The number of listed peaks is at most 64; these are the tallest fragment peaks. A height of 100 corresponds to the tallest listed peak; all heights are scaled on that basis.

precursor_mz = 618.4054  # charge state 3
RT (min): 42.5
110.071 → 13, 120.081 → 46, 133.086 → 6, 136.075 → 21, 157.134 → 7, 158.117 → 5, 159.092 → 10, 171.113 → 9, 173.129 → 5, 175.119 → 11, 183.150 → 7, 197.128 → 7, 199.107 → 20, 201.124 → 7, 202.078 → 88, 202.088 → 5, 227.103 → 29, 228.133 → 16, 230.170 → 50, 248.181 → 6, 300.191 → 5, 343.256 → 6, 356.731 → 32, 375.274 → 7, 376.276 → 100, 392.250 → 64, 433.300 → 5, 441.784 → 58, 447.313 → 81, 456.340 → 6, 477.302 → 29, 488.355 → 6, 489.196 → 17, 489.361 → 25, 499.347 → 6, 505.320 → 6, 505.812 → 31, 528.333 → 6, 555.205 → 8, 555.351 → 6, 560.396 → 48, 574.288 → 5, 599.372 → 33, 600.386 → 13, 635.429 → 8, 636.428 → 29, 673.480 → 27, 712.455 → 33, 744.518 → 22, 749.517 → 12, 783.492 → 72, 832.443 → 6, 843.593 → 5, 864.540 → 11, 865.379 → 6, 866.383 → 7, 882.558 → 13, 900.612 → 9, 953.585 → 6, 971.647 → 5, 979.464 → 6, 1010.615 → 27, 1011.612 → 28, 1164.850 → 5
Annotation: y1 (376.28), y2 (447.31), y3 (560.40), y4 (673.48), y5 (744.52), y6 (843.59), y7 (900.61), y8 (971.65), b4 (528.33), b5 (599.37), b6 (712.46), b7 (783.49), b8 (882.56), b10 (1010.62), internal VAG (228.13), tag ion (230.17), b10 isotope (1011.61)
Suggested sequence: [TMT6plex]-GALGALAVAGVALIAK[TMT6plex]
Certainty: confident
Modifications: a TMT 6/10/11-plex tag on the N-terminus and a TMT 6/10/11-plex tag on K16 | Elemental formula: C80[13C]8H155N19[15N]2O21 | Calculated mass: 1852.1915 Da | Explained intensity: 44% | Bonds covered: 12 of 15 | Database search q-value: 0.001 | Protein: Uncharacterized protein (EU348_08135, A0A411DL87) | Position in protein: 8-23 | Precursor neutral mass: 1852.194 Da

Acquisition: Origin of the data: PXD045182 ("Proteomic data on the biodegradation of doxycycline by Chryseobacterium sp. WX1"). This one is from Chryseobacterium sp. P567. Sample details: strain: WX1; material: cells; time: 24 h; medium: doxycycline degradation medium. The proteins were cleaved with trypsin. Fragmentation: HCD; instrument: Orbitrap Exploris 480.